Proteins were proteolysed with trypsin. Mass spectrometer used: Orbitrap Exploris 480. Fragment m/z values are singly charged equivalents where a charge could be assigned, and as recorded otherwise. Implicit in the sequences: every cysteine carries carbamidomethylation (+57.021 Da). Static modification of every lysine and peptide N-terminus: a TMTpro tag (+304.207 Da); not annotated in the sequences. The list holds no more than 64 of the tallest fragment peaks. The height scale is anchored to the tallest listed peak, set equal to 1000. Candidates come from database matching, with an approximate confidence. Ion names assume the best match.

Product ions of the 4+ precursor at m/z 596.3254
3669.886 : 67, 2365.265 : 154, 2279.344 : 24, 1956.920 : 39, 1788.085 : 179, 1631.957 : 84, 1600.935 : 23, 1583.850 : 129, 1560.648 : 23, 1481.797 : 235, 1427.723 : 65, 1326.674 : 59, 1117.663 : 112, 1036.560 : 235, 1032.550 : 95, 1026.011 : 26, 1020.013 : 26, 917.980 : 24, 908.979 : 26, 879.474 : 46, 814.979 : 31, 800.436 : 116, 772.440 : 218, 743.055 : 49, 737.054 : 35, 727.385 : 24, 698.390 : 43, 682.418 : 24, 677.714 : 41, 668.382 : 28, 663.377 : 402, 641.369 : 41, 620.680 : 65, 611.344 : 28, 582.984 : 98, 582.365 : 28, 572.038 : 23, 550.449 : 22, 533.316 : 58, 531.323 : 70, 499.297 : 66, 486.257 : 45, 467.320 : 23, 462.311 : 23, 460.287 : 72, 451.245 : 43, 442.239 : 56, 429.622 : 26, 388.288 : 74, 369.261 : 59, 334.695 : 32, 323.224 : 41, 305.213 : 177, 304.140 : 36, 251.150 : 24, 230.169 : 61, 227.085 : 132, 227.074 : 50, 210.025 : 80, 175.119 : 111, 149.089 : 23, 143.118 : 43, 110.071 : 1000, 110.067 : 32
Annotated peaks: 175.119 [y1 +R]; 499.297 [y4 +PVQ]; 1117.663 [y7 +GEK]; 1481.797 [y10 +SNY]; 663.377 [b4]; 800.436 [b5 +H]; 451.245 [b6²⁺ +T]; 531.323 [b2-H2O]; 442.239 [b6-H2O²⁺]; 772.440 [a5]; 110.071 [immonium H]; 305.213 [intact tag]
Best candidate: PFGGHTSNYGEKPVQR
Est. probability: 0.90
Mods: only the fixed ones
Molecular formula: C94[13C]14H166N26[15N]4O30
Calculated monoisotopic mass: 2381.2737 Da
Precursor error: -0.5 ppm
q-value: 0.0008
Observed mass: 2381.272 Da
Stretches of unproven order: P1-G4, S7-Y9, G10-K12, P13-Q15